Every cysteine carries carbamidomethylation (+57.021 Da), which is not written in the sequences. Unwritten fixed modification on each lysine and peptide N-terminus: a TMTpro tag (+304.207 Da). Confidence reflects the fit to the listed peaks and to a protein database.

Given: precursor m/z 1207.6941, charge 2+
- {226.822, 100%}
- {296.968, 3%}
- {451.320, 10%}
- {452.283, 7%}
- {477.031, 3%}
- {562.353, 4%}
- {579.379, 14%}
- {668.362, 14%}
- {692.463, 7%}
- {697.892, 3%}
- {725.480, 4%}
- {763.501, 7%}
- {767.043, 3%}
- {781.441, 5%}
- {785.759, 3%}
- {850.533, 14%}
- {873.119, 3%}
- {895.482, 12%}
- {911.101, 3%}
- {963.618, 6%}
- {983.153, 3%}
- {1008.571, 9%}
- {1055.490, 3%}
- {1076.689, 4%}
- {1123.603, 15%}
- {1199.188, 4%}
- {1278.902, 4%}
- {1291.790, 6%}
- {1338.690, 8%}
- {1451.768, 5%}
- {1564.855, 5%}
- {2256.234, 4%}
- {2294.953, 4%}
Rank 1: FSELNLDSQLLSAIQK
Match probability: 99%
Other possibilities: none found
Chemical formula: C96[13C]14H182N22[15N]4O33; Precursor mass error: +0.9 ppm; Share of listed intensity explained: 50%; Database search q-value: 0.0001; Protein: ATP-dependent RNA helicase (rhlB, Q6MHS8); Location: 3-18; Organism: Bdellovibrio bacteriovorus; Neutral mass: 2413.374 Da; Order not shown by the fragments: S2-E3, S8-Q9
Fragment assignments:
- {226.822, 100%} = unknown
- {296.968, 3%} = unknown
- {451.320, 10%} = y_1+
- {452.283, 7%} = b_1+
- {477.031, 3%} = unknown
- {562.353, 4%} = y_2-NH3+
- {579.379, 14%} = y_2+
- {668.362, 14%} = b_3+
- {692.463, 7%} = y_3+
- {697.892, 3%} = unknown
- {725.480, 4%} = unknown
- {763.501, 7%} = y_4+
- {767.043, 3%} = unknown
- {781.441, 5%} = b_4+
- {785.759, 3%} = unknown
- {850.533, 14%} = y_5+
- {873.119, 3%} = unknown
- {895.482, 12%} = b_5+
- {911.101, 3%} = unknown
- {963.618, 6%} = y_6+
- {983.153, 3%} = unknown
- {1008.571, 9%} = b_6+
- {1055.490, 3%} = unknown
- {1076.689, 4%} = unknown
- {1123.603, 15%} = b_7+
- {1199.188, 4%} = precursor-NH3++
- {1278.902, 4%} = unknown
- {1291.790, 6%} = y_9+
- {1338.690, 8%} = b_9+
- {1451.768, 5%} = b_10+
- {1564.855, 5%} = b_11+
- {2256.234, 4%} = unknown
- {2294.953, 4%} = unknown

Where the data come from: The sample under study is from Bdellovibrio bacteriovorus HD100. Recorded for this sample: strain: HD100 and K-12 MG1655; material: cell pellet; genotype: wild type; medium: Ca/HEPES buffer. Proteins were subjected to digestion with trypsin. MS used: Orbitrap Fusion Lumos.